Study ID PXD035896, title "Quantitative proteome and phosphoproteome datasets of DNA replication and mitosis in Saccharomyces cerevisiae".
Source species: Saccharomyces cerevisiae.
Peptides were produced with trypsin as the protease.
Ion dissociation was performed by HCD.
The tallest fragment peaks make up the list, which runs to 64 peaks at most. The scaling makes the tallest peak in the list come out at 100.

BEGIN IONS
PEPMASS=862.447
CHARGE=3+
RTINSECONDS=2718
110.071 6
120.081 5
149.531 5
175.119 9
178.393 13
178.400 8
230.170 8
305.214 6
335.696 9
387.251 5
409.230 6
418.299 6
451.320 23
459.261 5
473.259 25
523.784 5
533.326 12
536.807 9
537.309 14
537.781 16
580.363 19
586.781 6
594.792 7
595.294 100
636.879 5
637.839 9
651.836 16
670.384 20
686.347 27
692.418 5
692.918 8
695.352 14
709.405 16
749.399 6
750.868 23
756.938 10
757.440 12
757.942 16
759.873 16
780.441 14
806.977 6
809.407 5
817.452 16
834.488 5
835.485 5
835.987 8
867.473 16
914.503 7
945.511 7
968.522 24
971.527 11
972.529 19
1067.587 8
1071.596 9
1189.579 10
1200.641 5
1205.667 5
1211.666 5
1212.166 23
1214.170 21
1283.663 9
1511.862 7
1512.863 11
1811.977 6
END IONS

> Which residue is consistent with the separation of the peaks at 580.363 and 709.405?
The gap equals 129.042 and corresponds to glutamate (E), which has a residue mass of 129.043.

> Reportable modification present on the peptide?
Yes, namely a TMTpro tag on the N-terminus and a TMTpro tag on K17.

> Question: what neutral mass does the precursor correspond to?
Applying (m/z − 1.00728) × 3 yields 2584.319 Da.

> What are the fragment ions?
  451.320 y1 +K[+304.2071]
  580.363 y2 +E
  709.405 y3 +E
  780.441 y4 +A
  867.473 y5 +S
  968.522 y6 +T
  1067.587 y7 +V
  1283.663 y9 +SE
  418.299 b1 +[+304.2071]-L
  533.326 b2 +D
  670.384 b3 +H
  335.696 b3^2+
  817.452 b4 +F
  409.230 b4^2+
  945.511 b5 +Q
  473.259 b5^2+
  537.781 b6^2+ +E
  1189.579 b7 +D
  595.294 b7^2+
  651.836 b8^2+ +I
  695.352 b9^2+ +S
  759.873 b10^2+ +E
  809.407 b11^2+ +V
  586.781 b7-17^2+
  686.347 b9-18^2+
  750.868 b10-18^2+
  110.071 H immonium
  120.081 F immonium
  305.214 tag ion

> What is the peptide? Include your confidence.
[+304.2071]-LDHFQEDISEVTSAEEK[+304.2071] - secure

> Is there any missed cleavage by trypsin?
None.